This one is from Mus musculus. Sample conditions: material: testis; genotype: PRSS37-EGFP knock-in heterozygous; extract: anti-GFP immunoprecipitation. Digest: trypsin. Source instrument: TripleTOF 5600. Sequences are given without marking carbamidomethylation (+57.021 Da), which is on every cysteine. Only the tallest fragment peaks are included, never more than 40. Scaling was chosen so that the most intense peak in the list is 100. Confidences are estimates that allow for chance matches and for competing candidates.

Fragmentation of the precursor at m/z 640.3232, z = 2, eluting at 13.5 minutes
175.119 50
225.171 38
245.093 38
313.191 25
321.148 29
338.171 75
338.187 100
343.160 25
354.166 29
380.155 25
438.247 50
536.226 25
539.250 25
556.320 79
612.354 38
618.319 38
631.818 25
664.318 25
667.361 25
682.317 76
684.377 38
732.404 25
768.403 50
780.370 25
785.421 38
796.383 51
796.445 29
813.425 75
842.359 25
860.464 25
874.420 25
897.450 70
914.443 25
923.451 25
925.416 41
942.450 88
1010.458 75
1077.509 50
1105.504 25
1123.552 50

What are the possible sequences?
#1 RLSAQQEEYR [near certain, 99%]

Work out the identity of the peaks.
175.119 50 y1
225.171 38 unassigned
245.093 38 unassigned
313.191 25 unassigned
321.148 29 unassigned
338.171 75 unassigned
338.187 100 y2
343.160 25 unassigned
354.166 29 unassigned
380.155 25 unassigned
438.247 50 unassigned
536.226 25 unassigned
539.250 25 unassigned
556.320 79 b5
612.354 38 unassigned
618.319 38 unassigned
631.818 25 precursor-NH3++
664.318 25 unassigned
667.361 25 b6-NH3
682.317 76 unassigned
684.377 38 b6
732.404 25 unassigned
768.403 50 unassigned
780.370 25 unassigned
785.421 38 unassigned
796.383 51 b7-NH3
796.445 29 unassigned
813.425 75 b7
842.359 25 unassigned
860.464 25 unassigned
874.420 25 unassigned
897.450 70 unassigned
914.443 25 unassigned
923.451 25 unassigned
925.416 41 unassigned
942.450 88 b8
1010.458 75 y8
1077.509 50 unassigned
1105.504 25 unassigned
1123.552 50 y9

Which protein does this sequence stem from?
Ninein-like protein (Ninl, Q6ZQ12), residues 1288 to 1297.